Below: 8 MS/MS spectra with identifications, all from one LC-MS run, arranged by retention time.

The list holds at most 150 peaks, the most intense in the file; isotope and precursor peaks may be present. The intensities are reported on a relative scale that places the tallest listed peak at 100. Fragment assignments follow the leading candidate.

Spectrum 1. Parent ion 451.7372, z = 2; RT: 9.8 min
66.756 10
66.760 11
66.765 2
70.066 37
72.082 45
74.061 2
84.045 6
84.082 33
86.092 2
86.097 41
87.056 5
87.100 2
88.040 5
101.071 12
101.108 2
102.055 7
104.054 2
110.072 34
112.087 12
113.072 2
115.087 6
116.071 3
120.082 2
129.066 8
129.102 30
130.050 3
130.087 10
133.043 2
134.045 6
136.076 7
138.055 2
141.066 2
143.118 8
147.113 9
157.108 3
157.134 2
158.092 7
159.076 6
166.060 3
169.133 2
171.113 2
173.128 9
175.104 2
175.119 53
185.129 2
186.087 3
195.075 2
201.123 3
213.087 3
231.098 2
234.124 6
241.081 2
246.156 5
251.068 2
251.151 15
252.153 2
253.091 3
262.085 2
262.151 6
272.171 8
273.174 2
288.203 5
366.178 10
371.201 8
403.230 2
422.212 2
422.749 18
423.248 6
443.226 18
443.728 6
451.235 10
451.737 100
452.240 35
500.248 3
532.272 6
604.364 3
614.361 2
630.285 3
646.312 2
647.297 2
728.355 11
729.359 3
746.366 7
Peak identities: [(451.737, "prec++"), (175.119, "y1"), (72.082, "imm(V)"), (86.097, "imm(L/I)"), (452.240, "prec++ M+1"), (443.226, "prec-NH3++"), (112.087, "imm(R-NH3)"), (728.355, "b6"), (371.201, "b3"), (746.366, "y6"), (158.092, "y1-NH3"), (102.055, "imm(E)"), (84.045, "imm(E-H2O)"), (443.728, "prec-NH3++ M+1"), (532.272, "y4"), (88.040, "imm(D)"), (500.248, "b4"), (729.359, "b6 M+1"), (157.108, "y1-H2O"), (403.230, "y3"), (87.100, "imm(L/I) M+1"), (647.297, "y5")]
Proposed peptides:
#1 RVDELDR [98%]
From protein: Tetratricopeptide repeat protein (MXAN_1923, Q1DB06); Species: Myxococcus xanthus; Neutral mass: 901.460 Da; Order taken from the database: L5-D6

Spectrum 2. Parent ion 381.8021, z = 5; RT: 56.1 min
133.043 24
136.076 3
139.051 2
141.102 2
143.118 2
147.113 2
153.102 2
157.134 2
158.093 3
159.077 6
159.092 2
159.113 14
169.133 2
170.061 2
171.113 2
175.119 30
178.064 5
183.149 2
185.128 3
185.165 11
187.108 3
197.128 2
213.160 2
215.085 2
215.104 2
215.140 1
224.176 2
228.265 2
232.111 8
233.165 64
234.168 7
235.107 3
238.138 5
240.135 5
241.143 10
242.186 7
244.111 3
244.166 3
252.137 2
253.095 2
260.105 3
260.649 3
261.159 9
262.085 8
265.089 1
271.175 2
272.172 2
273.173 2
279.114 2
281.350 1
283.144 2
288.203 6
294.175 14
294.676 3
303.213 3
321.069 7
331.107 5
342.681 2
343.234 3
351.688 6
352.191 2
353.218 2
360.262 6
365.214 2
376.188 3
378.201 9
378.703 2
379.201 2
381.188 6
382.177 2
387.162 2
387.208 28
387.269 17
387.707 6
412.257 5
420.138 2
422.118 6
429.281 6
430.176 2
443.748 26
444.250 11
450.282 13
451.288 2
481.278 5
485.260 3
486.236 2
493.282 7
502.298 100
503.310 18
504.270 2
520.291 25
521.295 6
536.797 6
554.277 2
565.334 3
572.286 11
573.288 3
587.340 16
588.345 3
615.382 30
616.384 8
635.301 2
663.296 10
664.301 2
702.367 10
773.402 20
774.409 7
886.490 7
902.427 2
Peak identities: [(175.119, "y1"), (387.208, "y6++"), (443.748, "y7++"), (133.043, "imm(C(cam))"), (773.402, "y6"), (587.340, "y4"), (294.175, "y4++"), (450.282, "y3"), (444.250, "y7++ M+1"), (663.296, "b5"), (702.367, "y5"), (378.201, "prec-H2O^5"), (493.282, "y8++"), (242.186, "b2"), (886.490, "y7"), (774.409, "y6 M+1"), (387.707, "y6++ M+1"), (422.118, "int(TC[+57.0215]C[+57.0215])"), (351.688, "y5++"), (536.797, "y9++"), (303.213, "y2"), (343.234, "b3"), (294.676, "y4++ M+1"), (588.345, "y4 M+1"), (158.093, "y1-NH3"), (420.138, "int(C[+57.0215]C[+57.0215]V)"), (486.236, "b4-NH3"), (635.301, "a5"), (352.191, "y5++ M+1"), (664.301, "b5 M+1"), (451.288, "y3 M+1"), (252.137, "b4++"), (902.427, "b8-H2O"), (224.176, "b2-H2O"), (342.681, "y5-H2O++")]
Proposed peptides:
#1 KLTC[+57.0215]C[+57.0215]VASVIADHFKR [99%]
From protein: Peptidase, M20 (Glutamate carboxypeptidase) family (MXAN_0543, Q1DEW1); Species: Myxococcus xanthus; Neutral mass: 1903.974 Da; Order taken from the database: K1-L2, V6-A7

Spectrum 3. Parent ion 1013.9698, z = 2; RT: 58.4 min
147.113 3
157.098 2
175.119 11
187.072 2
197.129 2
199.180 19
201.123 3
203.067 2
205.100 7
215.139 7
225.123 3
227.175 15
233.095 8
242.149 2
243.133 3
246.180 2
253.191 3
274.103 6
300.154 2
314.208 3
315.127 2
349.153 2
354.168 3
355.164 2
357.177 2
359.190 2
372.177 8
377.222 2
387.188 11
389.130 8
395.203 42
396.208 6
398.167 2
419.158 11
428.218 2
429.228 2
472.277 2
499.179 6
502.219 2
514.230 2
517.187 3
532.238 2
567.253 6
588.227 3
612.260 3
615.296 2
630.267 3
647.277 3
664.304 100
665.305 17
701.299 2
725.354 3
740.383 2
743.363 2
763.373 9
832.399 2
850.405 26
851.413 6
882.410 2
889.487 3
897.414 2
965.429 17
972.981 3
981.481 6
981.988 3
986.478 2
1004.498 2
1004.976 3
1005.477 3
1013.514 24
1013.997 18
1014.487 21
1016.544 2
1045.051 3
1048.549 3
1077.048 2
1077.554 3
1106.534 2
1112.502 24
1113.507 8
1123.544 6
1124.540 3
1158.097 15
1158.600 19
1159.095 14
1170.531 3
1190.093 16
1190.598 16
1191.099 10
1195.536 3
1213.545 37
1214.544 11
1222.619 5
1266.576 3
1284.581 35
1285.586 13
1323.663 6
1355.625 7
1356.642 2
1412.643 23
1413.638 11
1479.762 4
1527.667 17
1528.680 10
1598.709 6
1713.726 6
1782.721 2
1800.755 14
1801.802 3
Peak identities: [(664.304, "y6"), (395.203, "y3"), (1213.545, "y11"), (1284.581, "y12"), (850.405, "y8"), (1112.502, "y10"), (1412.643, "y14"), (199.180, "a2"), (1527.667, "y15"), (665.305, "y6 M+1"), (965.429, "y9"), (227.175, "b2"), (1800.755, "y18"), (1285.586, "y12 M+1"), (387.188, "int(LSDA)"), (1214.544, "y11 M+1"), (175.119, "y1"), (1413.638, "y14 M+1"), (1528.680, "y15 M+1"), (763.373, "y7"), (1113.507, "y10 M+1"), (389.130, "int(SDAD)"), (1355.625, "y13"), (1598.709, "y16"), (851.413, "y8 M+1"), (396.208, "y3 M+1"), (1713.726, "y17"), (274.103, "int(SDA)"), (567.253, "y5"), (201.123, "int(LS)"), (1004.976, "prec-H2O++"), (1005.477, "prec-H2O++ M+1"), (725.354, "b8-H2O"), (1195.536, "y11-H2O"), (1266.576, "y12-H2O"), (314.208, "b3"), (647.277, "y6-NH3"), (743.363, "b8"), (832.399, "y8-H2O"), (615.296, "b6"), (187.072, "int(DA)"), (203.067, "int(SD)"), (315.127, "int(ADGA)"), (429.228, "b4"), (197.129, "int(VP)")]
Proposed peptides:
#1 ILSDADGAATFDSVPGDGYR [99%]
From protein: Alpha-2-macroglobulin (MXAN_2974, Q1D840); Species: Myxococcus xanthus; Neutral mass: 2025.925 Da; Order taken from the database: G16-D17, G18-Y19

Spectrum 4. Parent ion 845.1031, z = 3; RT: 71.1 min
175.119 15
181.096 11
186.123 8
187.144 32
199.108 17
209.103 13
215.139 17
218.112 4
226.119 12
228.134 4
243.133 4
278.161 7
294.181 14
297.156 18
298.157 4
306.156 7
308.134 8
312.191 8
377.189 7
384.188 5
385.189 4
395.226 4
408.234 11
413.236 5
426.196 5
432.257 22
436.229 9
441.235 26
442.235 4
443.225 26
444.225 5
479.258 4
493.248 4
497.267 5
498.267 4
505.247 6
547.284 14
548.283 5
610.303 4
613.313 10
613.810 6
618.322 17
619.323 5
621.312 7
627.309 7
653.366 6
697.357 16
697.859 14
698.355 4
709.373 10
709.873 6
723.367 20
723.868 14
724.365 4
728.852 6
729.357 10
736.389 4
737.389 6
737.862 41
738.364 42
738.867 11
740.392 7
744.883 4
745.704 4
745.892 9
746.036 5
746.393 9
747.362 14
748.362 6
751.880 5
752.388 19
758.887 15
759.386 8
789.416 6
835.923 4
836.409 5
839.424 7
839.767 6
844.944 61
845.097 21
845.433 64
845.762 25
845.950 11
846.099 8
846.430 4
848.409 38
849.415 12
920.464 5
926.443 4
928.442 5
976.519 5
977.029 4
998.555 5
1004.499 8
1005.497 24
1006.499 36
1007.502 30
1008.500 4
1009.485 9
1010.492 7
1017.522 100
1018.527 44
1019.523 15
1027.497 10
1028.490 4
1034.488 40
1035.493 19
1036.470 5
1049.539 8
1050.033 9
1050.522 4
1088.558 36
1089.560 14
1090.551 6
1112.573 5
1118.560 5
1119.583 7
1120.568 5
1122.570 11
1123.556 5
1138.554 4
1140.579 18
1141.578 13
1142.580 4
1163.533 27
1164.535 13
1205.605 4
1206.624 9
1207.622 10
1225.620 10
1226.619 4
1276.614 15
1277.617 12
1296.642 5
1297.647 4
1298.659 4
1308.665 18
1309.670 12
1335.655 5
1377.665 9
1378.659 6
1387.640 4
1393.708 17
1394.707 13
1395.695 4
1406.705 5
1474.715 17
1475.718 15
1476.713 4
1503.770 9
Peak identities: [(1017.522, "y8"), (1018.527, "y8 M+1"), (1088.558, "y9"), (845.097, "prec+++"), (723.367, "b15++"), (1308.665, "b14"), (1140.579, "b12"), (1393.708, "y12"), (697.357, "y12++"), (1019.523, "y8 M+2"), (175.119, "y1"), (758.887, "b16++"), (1089.560, "y9 M+1"), (294.181, "int(TLP-H2O)"), (723.868, "b15++ M+1"), (697.859, "y12++ M+1"), (1141.578, "b12 M+1"), (1394.707, "y12 M+1"), (1309.670, "b14 M+1"), (408.234, "a5"), (1122.570, "b12-H2O"), (613.313, "y10++"), (1027.497, "b11"), (1207.622, "y10-H2O"), (1225.620, "y10"), (436.229, "b5"), (1009.485, "b11-H2O"), (1050.033, "y19++ M+1"), (312.191, "int(TLP)"), (759.386, "b16++ M+1"), (1049.539, "y19++"), (306.156, "int(PAH)"), (839.424, "prec-NH3+++"), (1010.492, "b11-H2O M+1"), (621.312, "b7"), (505.247, "b11-H2O++"), (613.810, "y10++ M+1"), (1296.642, "y11"), (928.442, "b19-NH3++"), (920.464, "y7"), (1123.556, "b12-NH3"), (1298.659, "y11 M+2"), (724.365, "b15++ M+2"), (926.443, "b10"), (1142.580, "b12 M+2"), (1226.619, "y10 M+1"), (1297.647, "y11 M+1"), (493.248, "b6"), (228.134, "b3"), (698.355, "y12++ M+2")]
Proposed peptides:
#1 LGGAHGQTFGTLPAHAPMQMLIER [90%]
From protein: Acyl-CoA dehydrogenase (MXAN_7311, Q1CVZ9); Species: Myxococcus xanthus; Neutral mass: 2532.287 Da; Order taken from the database: L1-G3, A4-H5, T8-G10, M18-E23
Further peaks fit a co-eluting peptide: GTYQTPDWSPLPQAQ (2+), giving y2 218.112, y4 443.225, y6 653.366, y7 740.392, y10 1138.554

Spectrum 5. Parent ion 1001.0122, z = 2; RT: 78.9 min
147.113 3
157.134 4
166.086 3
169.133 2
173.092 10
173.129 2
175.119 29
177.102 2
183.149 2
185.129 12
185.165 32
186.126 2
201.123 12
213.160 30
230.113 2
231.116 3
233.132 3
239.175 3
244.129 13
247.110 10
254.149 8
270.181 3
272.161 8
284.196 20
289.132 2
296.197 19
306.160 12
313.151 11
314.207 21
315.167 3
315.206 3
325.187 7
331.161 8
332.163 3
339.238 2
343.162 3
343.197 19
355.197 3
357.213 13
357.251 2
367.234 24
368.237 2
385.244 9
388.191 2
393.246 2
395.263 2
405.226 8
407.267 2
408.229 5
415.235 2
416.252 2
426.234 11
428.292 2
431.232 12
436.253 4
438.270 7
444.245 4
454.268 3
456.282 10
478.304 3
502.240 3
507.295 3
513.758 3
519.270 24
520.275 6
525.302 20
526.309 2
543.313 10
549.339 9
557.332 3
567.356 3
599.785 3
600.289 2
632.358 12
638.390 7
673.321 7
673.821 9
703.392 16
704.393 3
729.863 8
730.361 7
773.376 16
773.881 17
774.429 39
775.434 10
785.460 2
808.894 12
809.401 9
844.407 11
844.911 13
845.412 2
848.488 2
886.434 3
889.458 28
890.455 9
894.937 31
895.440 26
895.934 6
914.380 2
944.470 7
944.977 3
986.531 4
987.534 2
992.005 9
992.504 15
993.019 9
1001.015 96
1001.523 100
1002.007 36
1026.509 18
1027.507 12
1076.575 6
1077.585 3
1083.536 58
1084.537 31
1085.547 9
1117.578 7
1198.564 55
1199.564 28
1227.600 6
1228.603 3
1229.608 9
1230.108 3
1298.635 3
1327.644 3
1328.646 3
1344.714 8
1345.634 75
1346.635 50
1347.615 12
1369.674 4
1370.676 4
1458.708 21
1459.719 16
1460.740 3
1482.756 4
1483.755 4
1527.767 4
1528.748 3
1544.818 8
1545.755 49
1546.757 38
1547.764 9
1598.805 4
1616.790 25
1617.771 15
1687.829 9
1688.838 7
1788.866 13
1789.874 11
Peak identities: [(1001.523, "prec++ M+1"), (1001.015, "prec++"), (1345.634, "y12"), (1083.536, "y10"), (1198.564, "y11"), (1346.635, "y12 M+1"), (1545.755, "y14"), (774.429, "y7"), (1546.757, "y14 M+1"), (185.165, "a2"), (1084.537, "y10 M+1"), (894.937, "y17++"), (213.160, "b2"), (175.119, "y1"), (889.458, "y8"), (1199.564, "y11 M+1"), (895.440, "y17++ M+1"), (1616.790, "y15"), (519.270, "y4"), (367.234, "b4-H2O"), (314.207, "b3"), (1458.708, "y13"), (525.302, "b6-H2O"), (296.197, "b3-H2O"), (343.197, "int(VTAA)"), (1026.509, "y9"), (773.881, "y14++ M+1"), (1459.719, "y13 M+1"), (703.392, "y6"), (773.376, "y14++"), (992.504, "prec-NH3++"), (1788.866, "y17"), (244.129, "int(TAA)"), (844.911, "y16++ M+1"), (185.129, "int(AI)"), (306.160, "y2"), (808.894, "y15++"), (632.358, "y5"), (201.123, "int(VT)"), (1027.507, "y9 M+1"), (844.407, "y16++"), (1789.874, "y17 M+1"), (543.313, "b6"), (456.282, "b5"), (173.092, "int(TA)"), (775.434, "y7 M+1"), (890.455, "y8 M+1"), (992.005, "prec-H2O++"), (809.401, "y15++ M+1"), (385.244, "b4"), (1085.547, "y10 M+2"), (1687.829, "y16"), (673.821, "y12++ M+1"), (1547.764, "y14 M+2"), (254.149, "int(VTA-H2O)"), (331.161, "int(TAAS)"), (729.863, "y13++"), (272.161, "int(VTA)"), (405.226, "y3"), (730.361, "y13++ M+1"), (1688.838, "y16 M+1"), (438.270, "b5-H2O"), (638.390, "b7-H2O"), (673.321, "y12++"), (944.470, "y18++"), (520.275, "y4 M+1"), (1227.600, "b12"), (895.934, "y17++ M+2"), (1369.674, "b14"), (1370.676, "b14 M+1"), (157.134, "int(AI-CO)"), (1482.756, "b15"), (1483.755, "b15 M+1"), (1228.603, "b12 M+1"), (886.434, "y17-NH3++"), (944.977, "y18++ M+1"), (332.163, "int(TAAS) M+1"), (704.393, "y6 M+1"), (599.785, "y11++"), (502.240, "y4-NH3"), (1298.635, "b13"), (513.758, "y9++"), (231.116, "int(VM)"), (845.412, "y16++ M+2"), (357.251, "a4"), (173.129, "int(VT-CO)"), (368.237, "b4-H2O M+1"), (600.289, "y11++ M+1"), (785.460, "b8-H2O"), (289.132, "y2-NH3"), (230.113, "int(AAS)"), (526.309, "b6-H2O M+1")]
Proposed peptides:
#1 IVTAASLFDGHDAAINVMR [99%]
From protein: Fused isobutyryl-CoA mutase (icmF, Q1DA41); Species: Myxococcus xanthus; Neutral mass: 2000.010 Da; Order taken from the database: none

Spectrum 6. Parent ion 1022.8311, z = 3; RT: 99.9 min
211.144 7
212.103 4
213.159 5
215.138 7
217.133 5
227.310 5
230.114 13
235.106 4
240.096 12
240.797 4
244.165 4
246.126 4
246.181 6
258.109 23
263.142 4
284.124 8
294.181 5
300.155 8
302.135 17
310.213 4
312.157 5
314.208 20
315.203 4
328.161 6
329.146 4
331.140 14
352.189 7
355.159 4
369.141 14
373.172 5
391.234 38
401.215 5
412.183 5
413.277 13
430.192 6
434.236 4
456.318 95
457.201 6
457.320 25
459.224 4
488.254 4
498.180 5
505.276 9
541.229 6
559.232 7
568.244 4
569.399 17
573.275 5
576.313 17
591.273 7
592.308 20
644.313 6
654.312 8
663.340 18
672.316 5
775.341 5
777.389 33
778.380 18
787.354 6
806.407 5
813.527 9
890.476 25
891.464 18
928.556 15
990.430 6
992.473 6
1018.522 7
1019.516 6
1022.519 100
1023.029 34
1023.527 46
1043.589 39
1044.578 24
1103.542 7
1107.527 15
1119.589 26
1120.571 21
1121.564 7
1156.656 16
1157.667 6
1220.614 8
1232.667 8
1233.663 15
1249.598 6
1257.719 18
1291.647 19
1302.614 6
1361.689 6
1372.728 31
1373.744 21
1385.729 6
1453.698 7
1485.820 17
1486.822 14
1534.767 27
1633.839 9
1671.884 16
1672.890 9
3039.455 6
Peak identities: [(391.234, "y3"), (777.389, "y7"), (1119.589, "y10"), (890.476, "y8"), (592.308, "y5"), (663.340, "y6"), (331.140, "b4-H2O"), (505.276, "y4"), (1232.667, "y11"), (591.273, "b6"), (1018.522, "y9"), (644.313, "b7-H2O"), (1361.689, "y12"), (990.430, "b10-H2O"), (457.201, "int(QAQE)"), (1302.614, "b13-H2O"), (328.161, "int(QAQ)"), (1249.598, "b12"), (775.341, "b8-H2O"), (294.181, "y2"), (573.275, "b6-H2O"), (488.254, "y4-NH3"), (329.146, "int(AQE)")]
Proposed peptides:
#1 FGGSIEAMQSIQAQEQELTQLNASNPFK [90%]
From protein: Uncharacterized protein (MXAN_0572, Q1DET2); Species: Myxococcus xanthus; Neutral mass: 3065.471 Da; Order taken from the database: F1-E6, A7-Q12, A13-Q16, F27-K28
Further peaks fit a co-eluting peptide: SLLVVGSVALDSVETPFGQK (2+), giving b3 314.208, b4 413.277, y5 576.313, y7 806.407, y10 1107.527, y11 1220.614, y12 1291.647, y15 1534.767, y16 1633.839

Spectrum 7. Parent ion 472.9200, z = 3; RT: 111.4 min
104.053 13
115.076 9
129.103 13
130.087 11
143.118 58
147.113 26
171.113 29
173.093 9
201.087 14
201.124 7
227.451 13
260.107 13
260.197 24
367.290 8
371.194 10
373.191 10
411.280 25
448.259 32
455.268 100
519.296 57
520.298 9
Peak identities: [(143.118, "a2"), (519.296, "y5"), (448.259, "y4"), (171.113, "b2"), (147.113, "y1"), (260.197, "y2"), (201.087, "int(AE)"), (260.107, "int(AGM)"), (129.103, "y1-H2O"), (104.053, "imm(M)"), (130.087, "y1-NH3"), (371.194, "b4"), (373.191, "int(IAGM)"), (520.298, "y5 M+1"), (173.093, "int(AE-CO)")]
Proposed peptides:
#1 GLAELADDIAGMIK [90%]
From protein: arsenite-transporting ATPase (MXAN_4041, Q1D553); Species: Myxococcus xanthus; Neutral mass: 1415.738 Da; Order taken from the database: G1-L2, A3-E4, L5-I9, G11-M12

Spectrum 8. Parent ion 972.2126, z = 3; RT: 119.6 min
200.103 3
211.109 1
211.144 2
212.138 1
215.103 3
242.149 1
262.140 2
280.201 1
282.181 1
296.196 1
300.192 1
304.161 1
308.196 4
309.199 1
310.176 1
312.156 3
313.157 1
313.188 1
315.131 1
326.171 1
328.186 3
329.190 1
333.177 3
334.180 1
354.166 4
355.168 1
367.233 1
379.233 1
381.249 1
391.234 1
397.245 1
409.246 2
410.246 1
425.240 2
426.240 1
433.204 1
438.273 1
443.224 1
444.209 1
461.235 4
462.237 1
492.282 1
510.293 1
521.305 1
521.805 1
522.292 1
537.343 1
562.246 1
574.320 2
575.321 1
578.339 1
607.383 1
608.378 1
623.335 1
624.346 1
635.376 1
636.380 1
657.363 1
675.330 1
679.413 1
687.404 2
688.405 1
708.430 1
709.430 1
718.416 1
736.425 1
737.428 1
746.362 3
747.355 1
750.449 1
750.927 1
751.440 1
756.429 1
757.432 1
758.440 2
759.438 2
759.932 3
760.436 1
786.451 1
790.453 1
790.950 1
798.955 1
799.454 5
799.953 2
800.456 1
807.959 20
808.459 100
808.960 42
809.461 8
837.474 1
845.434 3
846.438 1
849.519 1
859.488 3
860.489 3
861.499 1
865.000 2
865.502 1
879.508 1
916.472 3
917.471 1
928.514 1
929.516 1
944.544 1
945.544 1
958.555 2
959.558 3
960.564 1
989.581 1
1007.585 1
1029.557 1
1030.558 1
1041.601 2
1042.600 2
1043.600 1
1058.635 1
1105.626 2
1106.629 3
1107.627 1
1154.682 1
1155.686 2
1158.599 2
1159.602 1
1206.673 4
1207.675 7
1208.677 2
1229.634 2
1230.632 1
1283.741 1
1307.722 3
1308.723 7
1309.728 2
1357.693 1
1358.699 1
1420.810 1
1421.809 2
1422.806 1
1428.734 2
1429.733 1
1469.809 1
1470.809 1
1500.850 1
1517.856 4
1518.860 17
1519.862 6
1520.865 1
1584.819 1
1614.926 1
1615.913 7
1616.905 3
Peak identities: [(200.103, "b2"), (746.362, "y6"), (845.434, "y7"), (916.472, "y8"), (1158.599, "y10"), (1229.634, "y11"), (1428.734, "y13"), (675.330, "y5"), (1029.557, "y9"), (1357.693, "y12"), (313.188, "b3"), (750.449, "b8"), (562.246, "y4"), (849.519, "b9"), (608.378, "b6"), (679.413, "b7"), (1584.819, "y15"), (1159.602, "y10 M+1"), (433.204, "y3"), (1429.733, "y13 M+1"), (917.471, "y8 M+1"), (846.438, "y7 M+1"), (1230.632, "y11 M+1"), (989.581, "b11-H2O"), (304.161, "y2"), (1007.585, "b11"), (1358.699, "y12 M+1"), (492.282, "b5-NH3"), (1030.558, "y9 M+1")]
Proposed peptides:
#1 AQLPVVAAVSAPLLGVAQAELAVALEEER [90%]
From protein: TssC1 N-terminal domain-containing protein (MXAN_0113, Q1DG27); Species: Myxococcus xanthus; Neutral mass: 2913.616 Da; Order taken from the database: A1-Q2, P4-V6, S10-A11, P12-L14, G15-V16, E28-R29
Further peaks fit a co-eluting peptide: VDLPPLTTFVTALIQADK (2+), giving b2 215.103, y2 262.140, b3 328.186, y3 333.177, b4 425.240, y4 461.235, b5 522.292, y5 574.320, b6 635.376, y6 687.404, b7 736.425, y7 758.440, b8 837.474, y8 859.488, y9 958.555, y10 1105.626, y11 1206.673, y12 1307.722, y13 1420.810, y14 1517.856

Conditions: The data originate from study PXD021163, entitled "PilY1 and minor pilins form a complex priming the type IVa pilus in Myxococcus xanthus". Species: Myxococcus xanthus DK 1622. Recorded for this sample: strain: DK1622 derivative. Digestion was done with trypsin. The experiment used Q Exactive as its mass spectrometer.